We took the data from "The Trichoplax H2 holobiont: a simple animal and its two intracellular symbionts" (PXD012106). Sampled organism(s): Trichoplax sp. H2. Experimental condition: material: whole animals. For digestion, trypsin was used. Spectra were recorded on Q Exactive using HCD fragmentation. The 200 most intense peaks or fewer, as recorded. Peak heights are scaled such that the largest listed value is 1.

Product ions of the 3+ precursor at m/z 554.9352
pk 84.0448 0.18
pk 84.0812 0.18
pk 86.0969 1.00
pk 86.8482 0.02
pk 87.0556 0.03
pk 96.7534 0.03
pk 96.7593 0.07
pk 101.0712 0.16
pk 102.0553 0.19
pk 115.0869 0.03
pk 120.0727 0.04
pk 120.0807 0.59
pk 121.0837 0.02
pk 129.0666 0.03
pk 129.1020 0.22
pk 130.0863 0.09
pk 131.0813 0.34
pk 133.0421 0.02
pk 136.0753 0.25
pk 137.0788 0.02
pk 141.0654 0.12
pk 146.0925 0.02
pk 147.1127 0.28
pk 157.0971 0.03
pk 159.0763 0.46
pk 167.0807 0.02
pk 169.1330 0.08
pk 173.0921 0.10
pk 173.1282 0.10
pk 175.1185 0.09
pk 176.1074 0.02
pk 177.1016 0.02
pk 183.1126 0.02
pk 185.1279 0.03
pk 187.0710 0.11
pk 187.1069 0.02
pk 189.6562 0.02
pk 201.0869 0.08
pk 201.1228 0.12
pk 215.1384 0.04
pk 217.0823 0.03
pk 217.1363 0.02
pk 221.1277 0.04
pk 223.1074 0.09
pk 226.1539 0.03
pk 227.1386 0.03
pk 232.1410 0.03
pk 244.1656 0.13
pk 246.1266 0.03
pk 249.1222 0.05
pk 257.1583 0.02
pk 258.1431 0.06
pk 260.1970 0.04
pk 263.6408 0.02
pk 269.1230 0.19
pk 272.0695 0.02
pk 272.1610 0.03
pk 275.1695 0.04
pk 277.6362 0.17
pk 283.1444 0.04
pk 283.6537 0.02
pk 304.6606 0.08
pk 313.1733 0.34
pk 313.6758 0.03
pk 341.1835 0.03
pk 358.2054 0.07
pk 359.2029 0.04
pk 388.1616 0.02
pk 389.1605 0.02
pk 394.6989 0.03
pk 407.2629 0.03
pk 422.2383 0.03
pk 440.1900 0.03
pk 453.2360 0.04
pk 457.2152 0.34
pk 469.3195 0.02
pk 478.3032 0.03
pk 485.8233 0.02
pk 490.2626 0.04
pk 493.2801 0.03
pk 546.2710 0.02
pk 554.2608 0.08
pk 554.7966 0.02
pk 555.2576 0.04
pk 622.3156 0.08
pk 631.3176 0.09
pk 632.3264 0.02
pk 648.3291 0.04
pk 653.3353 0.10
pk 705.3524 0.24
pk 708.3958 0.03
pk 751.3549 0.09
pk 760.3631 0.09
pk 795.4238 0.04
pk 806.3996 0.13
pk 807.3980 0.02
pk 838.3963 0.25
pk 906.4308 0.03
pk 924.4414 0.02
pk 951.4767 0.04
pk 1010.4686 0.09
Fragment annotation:
y1 +K: 147.11
y2 +P: 244.17
y3 +N: 358.21
y5 +C[Carbamidomethyl]I: 631.32
y6 +E: 760.36
y8 +SY: 1010.47
b2 +AD: 187.07
b4 +RN: 457.22
b5^2 +P: 277.64
b6 +V: 653.34
y1-18: 129.10
y1-17: 130.09
y2-18: 226.15
y2-17: 227.14
y3-17: 341.18
b4-17: 440.19
b5-17^2: 269.12
a2: 159.08
internal C[Carbamidomethyl]IN: 388.16
immonium E-18: 84.04
immonium K-17: 84.08
immonium L/I: 86.10
immonium N: 87.06
immonium E: 102.06
immonium C(cam): 133.04
immonium Y: 136.08
immonium Y iso1: 137.08
y5 iso1: 632.33
Candidate peptides:
#1 ADRNPVSYEC[Carbamidomethyl]INPK	99%
Modified residues: carbamidomethylation on C10 | Theoretical neutral mass: 1661.7832 Da | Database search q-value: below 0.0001 | Observed mass: 1661.784 Da